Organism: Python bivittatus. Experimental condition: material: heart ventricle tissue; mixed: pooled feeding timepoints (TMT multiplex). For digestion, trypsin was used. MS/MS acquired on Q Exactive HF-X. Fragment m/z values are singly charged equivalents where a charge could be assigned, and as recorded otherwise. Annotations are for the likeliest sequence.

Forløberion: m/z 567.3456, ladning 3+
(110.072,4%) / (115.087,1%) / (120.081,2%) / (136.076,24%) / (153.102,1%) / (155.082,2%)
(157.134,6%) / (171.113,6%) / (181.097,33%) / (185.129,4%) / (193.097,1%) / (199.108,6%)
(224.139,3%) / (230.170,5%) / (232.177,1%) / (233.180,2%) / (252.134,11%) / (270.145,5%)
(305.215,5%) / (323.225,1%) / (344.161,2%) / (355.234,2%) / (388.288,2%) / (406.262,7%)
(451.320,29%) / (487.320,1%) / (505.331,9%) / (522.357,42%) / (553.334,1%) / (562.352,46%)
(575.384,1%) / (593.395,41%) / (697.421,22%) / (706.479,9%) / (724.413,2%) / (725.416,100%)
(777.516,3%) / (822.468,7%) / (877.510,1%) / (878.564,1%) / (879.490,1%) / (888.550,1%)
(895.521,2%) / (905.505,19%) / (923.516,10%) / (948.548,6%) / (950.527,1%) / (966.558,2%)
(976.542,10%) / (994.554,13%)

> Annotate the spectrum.
451.320 is y1 +K[+304.2071], 522.357 is y2 +A, 593.395 is y3 +A, 706.479 is y4 +I, 777.516 is y5 +A, 878.564 is y6 +T, 406.262 is b1 +[+304.2071]-T, 505.331 is b2 +V, 562.352 is b3 +G, 725.416 is b4 +Y, 822.468 is b5 +P, 923.516 is b6 +T, 994.554 is b7 +A, 575.384 is y3-H2O, 487.320 is b2-H2O, 905.505 is b6-H2O, 976.542 is b7-H2O, 697.421 is a4, 895.521 is a6, 966.558 is a7, 157.134 is internal AI-CO, 171.113 is internal PT-CO, 181.097 is internal PT-H2O, 185.129 is internal AI, 199.108 is internal PT, 252.134 is internal PTA-H2O, 270.145 is internal PTA, 136.076 is immonium Y, 305.215 is cleaved tag

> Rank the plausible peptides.
[+304.2071]-TVGYPTAIAAK[+304.2071] (firm, 99%)

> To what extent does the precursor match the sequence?
Theory gives m/z 567.3461; the error is then -0.9 ppm.

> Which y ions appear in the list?
y1, y2, y3, y4, y5 and y6.

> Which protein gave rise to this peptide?
Alpha-aminoadipic semialdehyde synthase, mitochondrial-like (LOC103060009, A0A9F2RAG2), residues 110 to 120.

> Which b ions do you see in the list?
b1, b2, b3, b4, b5, b6 and b7.